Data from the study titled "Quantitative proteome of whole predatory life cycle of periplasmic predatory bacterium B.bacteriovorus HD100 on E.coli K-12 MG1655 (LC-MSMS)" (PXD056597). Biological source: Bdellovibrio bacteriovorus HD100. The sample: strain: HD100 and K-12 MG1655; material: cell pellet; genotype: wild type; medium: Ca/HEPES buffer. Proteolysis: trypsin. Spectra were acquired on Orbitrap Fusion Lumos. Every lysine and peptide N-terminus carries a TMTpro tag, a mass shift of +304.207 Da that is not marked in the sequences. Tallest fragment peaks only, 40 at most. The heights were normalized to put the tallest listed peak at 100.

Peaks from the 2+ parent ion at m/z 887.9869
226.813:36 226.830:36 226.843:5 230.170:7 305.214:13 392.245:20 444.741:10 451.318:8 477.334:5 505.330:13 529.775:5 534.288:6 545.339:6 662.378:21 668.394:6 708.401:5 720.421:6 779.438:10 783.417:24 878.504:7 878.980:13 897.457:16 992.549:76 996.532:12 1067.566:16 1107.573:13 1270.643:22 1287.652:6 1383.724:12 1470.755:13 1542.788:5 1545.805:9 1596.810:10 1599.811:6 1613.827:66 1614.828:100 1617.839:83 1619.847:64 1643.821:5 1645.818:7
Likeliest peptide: SIYDNVAYGLTVR - 0.99
Modified residues: only the fixed ones
Elemental formula: C74[13C]7H128N18[15N]2O24
Calculated mass: 1773.9586 Da
Mass error: +0.4 ppm
Explained intensity: 37%
Bond coverage: 9 of 12
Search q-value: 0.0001
Species: Bdellovibrio bacteriovorus
Observed mass: 1773.959 Da
Labelled peaks: 545.339 y5, 708.401 y6, 779.438 y7, 878.504 y8, 992.549 y9, 1107.573 y10, 1270.643 y11, 1383.724 y12, 392.245 b1, 505.330 b2, 668.394 b3, 783.417 b4, 897.457 b5, 996.532 b6, 1067.566 b7, 1287.652 b9, 477.334 a2, 878.980 parent-H2O 2+, 305.214 tag ion